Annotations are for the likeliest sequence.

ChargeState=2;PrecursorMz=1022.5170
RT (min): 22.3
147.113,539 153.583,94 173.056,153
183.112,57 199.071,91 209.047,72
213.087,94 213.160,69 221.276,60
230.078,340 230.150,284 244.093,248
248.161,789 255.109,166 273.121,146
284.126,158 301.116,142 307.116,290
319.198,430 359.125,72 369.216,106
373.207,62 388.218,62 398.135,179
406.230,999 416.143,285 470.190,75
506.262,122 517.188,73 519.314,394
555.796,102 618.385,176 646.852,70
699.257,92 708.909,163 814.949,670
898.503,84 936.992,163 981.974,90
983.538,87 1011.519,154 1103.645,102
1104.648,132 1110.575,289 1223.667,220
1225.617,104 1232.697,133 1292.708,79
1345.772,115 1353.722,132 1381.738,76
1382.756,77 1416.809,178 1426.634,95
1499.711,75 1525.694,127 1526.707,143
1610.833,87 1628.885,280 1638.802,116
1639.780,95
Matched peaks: 147.113 [y1] | 248.161 [y2] | 319.198 [y3] | 406.230 [y4] | 519.314 [y5] | 618.385 [y6] | 1103.645 [y10] | 1232.697 [y11] | 1345.772 [y12] | 1416.809 [y13] | 708.909 [y13 2+] | 1628.885 [y15] | 814.949 [y15 2+] | 173.056 [b2] | 230.078 [b3] | 301.116 [b4] | 416.143 [b5] | 699.257 [b8] | 1426.634 [b14] | 1638.802 [b16] | 230.150 [y2-H2O] | 388.218 [y4-H2O] | 398.135 [b5-H2O] | 273.121 [a4] | 213.087 [int(DP)] | 213.160 [int(VI)] | 244.093 [int(DGA)] | 284.126 [int(ADP)] | 373.207 [int(ISAT)] | 1104.648 [y10 isotope]
Best match: GDGADPDAIETREVVISATK
Confidence: 99%
Alternatives: -
Elemental formula: C85H142N24O34; Monoisotopic mass: 2043.0120 Da; Precursor error: +3.6 ppm; Bond coverage: 14 of 19; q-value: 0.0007; Protein: Putative Vitamin B12 transporter BtuB (NITMOv2_1830, A0A0K2GBC1); Protein positions: 31-50; Measured neutral mass: 2043.019 Da; Order not shown by the fragments: G1-D2, P6-D7, T11-V14

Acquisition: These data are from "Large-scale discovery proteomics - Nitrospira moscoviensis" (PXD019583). Source species: Nitrospira moscoviensis. Conditions of this sample: strain: M-1; genome: NZ_CP011801.1; material: cells; medium: NOB mineral salts medium with nitrite; setting: membrane bioreactor, steady state; extract: membrane protein fraction (DDM solubilised). The digestion used trypsin. Run on Q Exactive.